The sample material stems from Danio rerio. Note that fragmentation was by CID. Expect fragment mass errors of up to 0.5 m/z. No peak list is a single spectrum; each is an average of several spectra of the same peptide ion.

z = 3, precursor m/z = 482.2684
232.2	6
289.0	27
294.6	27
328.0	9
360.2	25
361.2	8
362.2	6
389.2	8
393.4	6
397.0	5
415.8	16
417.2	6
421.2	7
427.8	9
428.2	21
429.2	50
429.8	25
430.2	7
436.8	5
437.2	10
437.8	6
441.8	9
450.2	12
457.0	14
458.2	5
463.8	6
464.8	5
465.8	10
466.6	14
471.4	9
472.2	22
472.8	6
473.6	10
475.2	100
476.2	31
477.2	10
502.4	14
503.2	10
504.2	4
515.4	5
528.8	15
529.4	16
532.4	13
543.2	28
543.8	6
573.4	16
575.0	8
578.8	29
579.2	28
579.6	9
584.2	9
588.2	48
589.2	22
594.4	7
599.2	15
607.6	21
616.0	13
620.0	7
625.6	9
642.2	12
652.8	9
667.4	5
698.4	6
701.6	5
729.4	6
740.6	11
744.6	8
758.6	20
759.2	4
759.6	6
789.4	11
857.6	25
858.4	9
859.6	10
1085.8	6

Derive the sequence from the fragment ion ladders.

The 3+ precursor ion, m/z 482.2684, has neutral mass 1443.783 Da.

y ladder, starting at 19.018 for water plus a proton, read from the C-terminus:
y2 232.2: +213.2 = possibly G + R, or N + V
y3 289.0: +56.8 = G
y4 360.2: +71.2 = A
y5 475.2: +115.0 = D
y6 588.2: +113.0 = L/I
y? 744.6: +156.4 = possibly R, or G + V
Gap between the last y ion and the whole peptide (MH+): 700.2 = unidentified residues

b series, read from the N-terminus, starting from a proton (1.007):
b? 389.2: +388.2 = unidentified residues
b? 502.4: +113.2 = L/I
b? 573.4: +71.0 = A
b? 701.6: +128.2 = K/Q
b? 758.6: +57.0 = G
b? 857.6: +99.0 = V
b? 1085.8: +228.2 = possibly D + L/I, or E + V, or M + P, or N + N

So far the sequence reads [388.2 Da]LA(K/Q)GVLDAG[213.2 Da], with masses in place of the unread parts. L = Leu or Ile.

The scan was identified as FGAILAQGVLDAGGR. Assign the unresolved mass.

388.2 Da is FGAI, whose residues add up to 388.211.
213.2 Da is GR, whose residues add up to 213.123.
Its calculated mass is 1443.783 Da, and the precursor gives 1443.783.

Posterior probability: 0.99
What each peak is:
232.2,y2
289.0,y3
360.2,y4
361.2,y4 iso1
389.2,b4
429.2,b9^2
437.2,y9^2
472.2,y10^2
475.2,y5
476.2,y5 iso1
502.4,b5
528.8,y11^2
543.2,b11^2
573.4,b6
578.8,b12^2
588.2,y6
589.2,y6 iso1
607.6,b13^2
701.6,b7
744.6,y8
758.6,b8
857.6,b9
858.4,b9 iso1
1085.8,b11